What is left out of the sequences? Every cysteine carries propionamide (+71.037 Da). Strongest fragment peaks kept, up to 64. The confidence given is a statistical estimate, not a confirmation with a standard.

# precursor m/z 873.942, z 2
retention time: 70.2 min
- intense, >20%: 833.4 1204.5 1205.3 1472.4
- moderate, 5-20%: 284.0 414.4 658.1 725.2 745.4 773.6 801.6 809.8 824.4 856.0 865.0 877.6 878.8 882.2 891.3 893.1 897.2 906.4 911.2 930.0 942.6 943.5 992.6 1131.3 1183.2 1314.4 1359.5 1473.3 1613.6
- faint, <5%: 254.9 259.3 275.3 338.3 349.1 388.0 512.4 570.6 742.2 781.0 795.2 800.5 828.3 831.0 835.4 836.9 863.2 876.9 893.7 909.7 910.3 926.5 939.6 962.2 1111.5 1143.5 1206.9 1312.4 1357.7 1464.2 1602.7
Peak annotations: y10 1204.5, b3 284.0, b8 882.2, b10 1111.5, b13 1472.4, y11-H2O 1314.4, a7 725.2, y11-H2O 2+ or y11-NH3 2+ 658.1, y10 isotope 1205.3, b13 isotope 1473.3
Proposed sequence: ALVMKPLETQMDDQK
Assignment confidence: probable
Alternative assignments: none found
Formula: C74H127N19O25S2
Calculated monoisotopic mass: 1745.8692 Da
Matched intensity: 42%
Bonds covered: 5 of 14
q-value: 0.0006
Source protein: Pyruvate:ferredoxin oxidoreductase (nifJ, A0ABQ0EAY1)
Taxon: Desulfovibrio falkowii
Order not fixed by the main ion series: A1-V3, M4-K5, P6-E8, T9-Q10, M11-D13, Q14-K15

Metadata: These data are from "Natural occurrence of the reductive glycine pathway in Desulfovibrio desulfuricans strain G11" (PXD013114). The sample was obtained from Desulfovibrio falkowii. Sample details: strain: G11 (DSM 7057); material: cells; medium: heterotrophic (acetate/H2/CO2/sulphate); time: late exponential phase. Digestion of the proteins employed trypsin. Instrument: LTQ Orbitrap (fragmentation by CID). The fragment scans are low resolution (about ±0.5 m/z).